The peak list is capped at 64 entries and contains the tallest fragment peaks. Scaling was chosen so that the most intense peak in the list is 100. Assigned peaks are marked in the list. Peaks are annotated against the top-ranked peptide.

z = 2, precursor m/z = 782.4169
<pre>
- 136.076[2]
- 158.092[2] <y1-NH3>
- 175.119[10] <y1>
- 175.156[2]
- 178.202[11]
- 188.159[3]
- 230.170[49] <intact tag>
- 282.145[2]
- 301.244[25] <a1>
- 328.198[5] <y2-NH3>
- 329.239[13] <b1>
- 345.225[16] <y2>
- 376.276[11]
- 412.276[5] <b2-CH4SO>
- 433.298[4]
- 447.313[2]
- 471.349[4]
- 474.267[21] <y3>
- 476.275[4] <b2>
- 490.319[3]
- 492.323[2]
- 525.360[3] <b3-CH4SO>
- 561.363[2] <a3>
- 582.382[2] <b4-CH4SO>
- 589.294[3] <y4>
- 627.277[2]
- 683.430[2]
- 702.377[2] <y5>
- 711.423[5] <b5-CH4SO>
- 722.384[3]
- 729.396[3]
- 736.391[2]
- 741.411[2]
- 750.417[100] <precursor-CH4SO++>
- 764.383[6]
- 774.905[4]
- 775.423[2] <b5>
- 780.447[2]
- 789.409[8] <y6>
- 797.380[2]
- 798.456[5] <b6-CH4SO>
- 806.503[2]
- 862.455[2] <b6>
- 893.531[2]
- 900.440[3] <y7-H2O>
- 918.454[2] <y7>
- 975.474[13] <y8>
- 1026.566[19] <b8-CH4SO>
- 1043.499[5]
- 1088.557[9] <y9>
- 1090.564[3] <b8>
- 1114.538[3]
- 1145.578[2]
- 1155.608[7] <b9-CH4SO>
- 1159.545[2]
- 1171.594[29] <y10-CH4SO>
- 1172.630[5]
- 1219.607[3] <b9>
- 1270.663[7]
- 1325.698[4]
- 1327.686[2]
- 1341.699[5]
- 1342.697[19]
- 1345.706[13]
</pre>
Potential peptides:
* [TMT6plex]-VM[Oxidation]IGESIDEK[Acetyl]R, probability 90%
Modified residues: a TMT 6/10/11-plex tag on the N-terminus, oxidation on M2 and acetylation on K10 | Chemical formula: C63[13C]4H115N16[15N]O23S | Mass error: +1.0 ppm | Explained intensity: 72% | From protein: Carbamoyl-phosphate synthase [ammonia], mitochondrial (Cps1, Q8C196) | Protein positions: 1282-1292 | Species: Mus musculus | Neutral mass: 1562.819 Da | Stretches of unproven order: none

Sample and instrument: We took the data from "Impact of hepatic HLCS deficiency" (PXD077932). The analysed material came from Mus musculus. Sample conditions: run type: fraction series; material: liver; genotype: Hlcs floxed; time: 24 h fasted; tmt mix: eGFP-injected control and iCre-injected Hlcs liver knockout; fraction: 20. Digested with trypsin. Instrument = Orbitrap Fusion Lumos; fragmentation = HCD.